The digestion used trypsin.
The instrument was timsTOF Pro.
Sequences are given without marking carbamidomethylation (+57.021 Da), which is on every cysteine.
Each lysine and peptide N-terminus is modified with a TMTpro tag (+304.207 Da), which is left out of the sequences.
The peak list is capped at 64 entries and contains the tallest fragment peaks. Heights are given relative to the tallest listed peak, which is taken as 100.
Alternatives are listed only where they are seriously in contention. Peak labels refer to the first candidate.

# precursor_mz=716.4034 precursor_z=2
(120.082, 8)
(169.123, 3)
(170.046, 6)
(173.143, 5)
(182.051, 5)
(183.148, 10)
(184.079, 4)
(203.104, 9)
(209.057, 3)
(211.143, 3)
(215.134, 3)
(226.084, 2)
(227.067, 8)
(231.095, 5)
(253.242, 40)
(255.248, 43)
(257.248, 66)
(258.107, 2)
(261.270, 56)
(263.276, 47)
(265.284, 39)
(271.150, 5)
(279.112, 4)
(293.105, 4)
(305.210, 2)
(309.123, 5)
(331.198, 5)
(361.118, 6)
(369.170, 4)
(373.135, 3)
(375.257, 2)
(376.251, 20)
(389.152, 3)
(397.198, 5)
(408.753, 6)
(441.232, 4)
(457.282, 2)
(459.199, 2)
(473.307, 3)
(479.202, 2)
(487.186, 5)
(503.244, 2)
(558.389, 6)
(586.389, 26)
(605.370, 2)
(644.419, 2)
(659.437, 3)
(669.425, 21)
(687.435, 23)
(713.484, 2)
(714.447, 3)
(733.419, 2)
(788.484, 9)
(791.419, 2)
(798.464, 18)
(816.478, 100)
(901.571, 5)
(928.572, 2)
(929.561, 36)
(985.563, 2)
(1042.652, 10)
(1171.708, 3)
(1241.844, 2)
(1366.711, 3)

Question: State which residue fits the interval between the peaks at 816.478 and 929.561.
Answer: Gap 113.083: leucine or isoleucine (L/I), residue mass 113.084.

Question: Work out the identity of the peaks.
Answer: 503.24 y4+; 376.25 b1+; 473.31 b2+; 586.39 b3+; 687.44 b4+; 816.48 b5+; 929.56 b6+; 1042.65 b7+; 373.14 y3-NH3+; 669.43 b4-H2O+; 798.46 b5-H2O+; 558.39 a3+; 659.44 a4+; 788.48 a5+; 901.57 a6+; 441.23 PITE internal

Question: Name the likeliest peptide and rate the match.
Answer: APITELLEQN
Match confidence: almost certain